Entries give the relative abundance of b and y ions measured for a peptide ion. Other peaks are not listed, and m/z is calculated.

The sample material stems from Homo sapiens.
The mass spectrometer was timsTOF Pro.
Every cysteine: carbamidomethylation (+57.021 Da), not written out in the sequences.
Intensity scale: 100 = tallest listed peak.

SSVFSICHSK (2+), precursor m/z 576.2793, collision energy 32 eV
274.140=17 b3
371.204=43 y3
508.240=14 b5
531.234=63 y4
644.318=32 y5
731.350=84 y6
781.355=9 b7
878.419=100 y7
918.414=8 b8
977.487=26 y8

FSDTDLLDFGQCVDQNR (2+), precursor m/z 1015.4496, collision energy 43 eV
417.220=64 y3
451.182=84 b4
532.247=48 y4
566.209=75 b5
631.316=100 y5
679.293=40 b6
791.346=40 y6
792.377=25 b7
907.404=46 b8
919.405=30 y7
976.427=60 y8
1054.473=61 b9
1123.495=44 y9
1238.522=99 y10
1239.553=51 b11
1351.606=24 y11
1464.690=41 y12

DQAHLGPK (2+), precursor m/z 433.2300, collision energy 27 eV
244.093=32 b2
414.271=60 y4
452.189=68 b4
551.330=75 y5
622.294=67 b6
622.367=100 y6

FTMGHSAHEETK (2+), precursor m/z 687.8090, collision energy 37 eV
248.160=92 y2
249.123=100 b2
574.244=88 b5
643.305=77 y5
714.342=80 y6
732.313=89 b7
801.374=56 y7
938.433=81 y8
1126.495=22 y10
1127.458=25 b10
1227.542=57 y11

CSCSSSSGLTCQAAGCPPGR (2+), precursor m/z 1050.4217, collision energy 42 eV
329.193=28 y3
408.101=52 b3
426.246=66 y4
582.165=85 b5
586.277=44 y5
643.298=54 y6
669.197=54 b6
714.335=100 y7
756.229=48 b7
785.372=88 y8
913.431=15 y9
926.334=57 b9
1027.382=49 b10
1174.509=39 y11
1287.593=30 y12
1344.615=25 y13
1386.508=38 b13
1431.647=63 y14
1518.679=23 y15

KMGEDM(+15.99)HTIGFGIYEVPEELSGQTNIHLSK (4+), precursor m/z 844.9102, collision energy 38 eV
347.229=66 y3
423.168=100 b7++
470.764=47 y8++
484.288=32 y4
561.234=51 b5
632.278=37 b11++
660.789=74 b12++
711.415=47 y6
717.331=36 b13++
776.902=84 y14++
798.863=59 b14++
812.462=35 y7
845.328=38 b7
863.384=47 b15++
912.918=74 b16++
940.521=32 y8
972.489=81 y17++
997.543=41 y9
1029.031=45 y18++
1059.460=45 b9
1084.575=31 y10
1090.487=52 b19++
1131.076=43 y20++
1147.029=11 b20++
1159.587=39 y21++
1197.659=51 y11
1216.129=48 y22++
1326.701=15 y12
1433.655=29 b13
1552.797=24 y14

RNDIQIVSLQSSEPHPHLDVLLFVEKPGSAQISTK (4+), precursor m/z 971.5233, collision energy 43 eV
508.790=100 y10++
573.312=38 y11++
627.321=35 b5
696.380=43 y13++
734.404=24 y7
740.405=60 b6
784.407=32 b14++
839.473=14 b7
888.479=43 y9
969.993=25 b17++
1016.573=16 y10
1026.535=18 b18++
1084.048=32 b19++
1167.648=43 b10
1422.748=32 y26++

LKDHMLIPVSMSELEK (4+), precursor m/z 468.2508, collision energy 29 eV
276.155=59 y2
357.213=20 b3
369.702=52 b6++
389.239=47 y3
426.244=56 b7++
494.272=100 b4
518.282=53 y4
567.821=35 b10++
605.314=34 y5
625.313=97 b5
736.355=45 y6
738.397=55 b6
823.387=27 y7
851.481=59 b7
922.455=11 y8
1134.634=35 b10

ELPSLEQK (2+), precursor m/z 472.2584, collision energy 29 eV
243.134=8 b2
275.171=13 y2
404.214=16 y3
427.219=13 b4
517.298=12 y4
604.330=100 y5
701.383=54 y6

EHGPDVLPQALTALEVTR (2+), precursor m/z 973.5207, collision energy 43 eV
324.130=94 b3
536.210=56 b5
635.278=9 b6
748.362=66 b7
789.446=43 y7
902.531=58 y8
973.474=85 b9
973.568=53 y9
1198.679=100 y11
1410.832=73 y13

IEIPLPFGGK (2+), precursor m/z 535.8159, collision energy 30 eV
261.156=82 y3
408.224=87 y4
505.277=95 y5
618.361=61 y6
715.414=100 y7
828.498=42 y8

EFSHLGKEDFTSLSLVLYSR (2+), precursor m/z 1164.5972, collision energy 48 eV
501.209=51 b4
538.298=54 y4
614.293=42 b5
637.367=80 y5
671.315=74 b6
799.410=31 b7
837.483=52 y7
928.452=33 b8
950.567=100 y8
1037.599=53 y9
1043.479=42 b9

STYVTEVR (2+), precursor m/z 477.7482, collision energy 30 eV
274.187=94 y2
352.150=19 b3
403.230=30 y3
504.278=54 y4
603.346=100 y5
766.409=52 y6
867.457=25 y7

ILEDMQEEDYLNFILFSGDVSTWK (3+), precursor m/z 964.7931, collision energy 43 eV
227.175=63 b2
434.240=36 y3
521.272=47 y4
602.285=63 b5
620.340=33 y5
792.389=100 y7
879.421=43 y8
1026.489=46 y9
1139.573=79 y10
1252.657=24 y11
1266.519=25 b10
1333.602=20 y22++
1379.604=14 b11